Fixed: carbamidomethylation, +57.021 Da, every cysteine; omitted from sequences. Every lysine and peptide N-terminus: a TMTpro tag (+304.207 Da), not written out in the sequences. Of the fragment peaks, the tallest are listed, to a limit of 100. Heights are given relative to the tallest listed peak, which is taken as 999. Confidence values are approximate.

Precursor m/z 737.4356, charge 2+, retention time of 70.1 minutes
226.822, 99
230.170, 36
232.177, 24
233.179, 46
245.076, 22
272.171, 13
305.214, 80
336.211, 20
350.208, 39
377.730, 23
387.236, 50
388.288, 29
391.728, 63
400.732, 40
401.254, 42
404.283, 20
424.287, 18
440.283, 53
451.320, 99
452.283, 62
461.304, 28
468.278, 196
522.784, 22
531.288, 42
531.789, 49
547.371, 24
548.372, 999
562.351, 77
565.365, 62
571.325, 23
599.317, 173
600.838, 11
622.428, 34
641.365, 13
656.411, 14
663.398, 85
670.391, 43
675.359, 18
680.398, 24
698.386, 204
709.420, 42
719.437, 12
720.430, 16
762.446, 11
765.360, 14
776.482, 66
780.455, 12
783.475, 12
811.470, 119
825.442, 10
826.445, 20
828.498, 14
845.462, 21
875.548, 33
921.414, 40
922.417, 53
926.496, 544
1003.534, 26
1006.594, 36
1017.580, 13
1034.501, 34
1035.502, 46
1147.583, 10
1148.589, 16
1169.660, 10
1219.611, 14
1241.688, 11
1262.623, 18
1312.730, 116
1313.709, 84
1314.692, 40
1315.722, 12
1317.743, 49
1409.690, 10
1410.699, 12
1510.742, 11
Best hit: YMVLDPK (99%)
Mods: only the fixed ones; Molecular formula: C56[13C]14H114N10[15N]4O17S; Precursor mass error: +0.6 ppm; Share of listed intensity explained: 60%; Backbone bonds with an ion: 6 of 6; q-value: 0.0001; From protein: Uncharacterized protein (Bd1978, Q6MLM9); Location: 96-102; Taxon: Bdellovibrio bacteriovorus
Matched peaks: 451.320 is y1, 548.372 is y2, 663.398 is y3, 776.482 is y4, 875.548 is y5, 1006.594 is y6, 468.278 is b1, 599.317 is b2, 698.386 is b3, 811.470 is b4, 926.496 is b5, 440.283 is a1, 571.325 is a2, 670.391 is a3, 783.475 is a4, 305.214 is intact tag
Likely also present: GVTHTFNIIGNFQGQDR [z=3] - 461.304 is b2, 562.351 is b3, 921.414 is y8, 1034.501 is y9, 1147.583 is y10

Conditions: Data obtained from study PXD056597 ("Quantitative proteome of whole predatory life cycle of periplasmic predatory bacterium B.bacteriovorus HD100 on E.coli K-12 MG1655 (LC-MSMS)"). Organism(s): Bdellovibrio bacteriovorus HD100. Sample details: strain: HD100 and K-12 MG1655; material: cell pellet; genotype: wild type; medium: Ca/HEPES buffer. Protease for the digest: trypsin. Spectra from Orbitrap Fusion Lumos.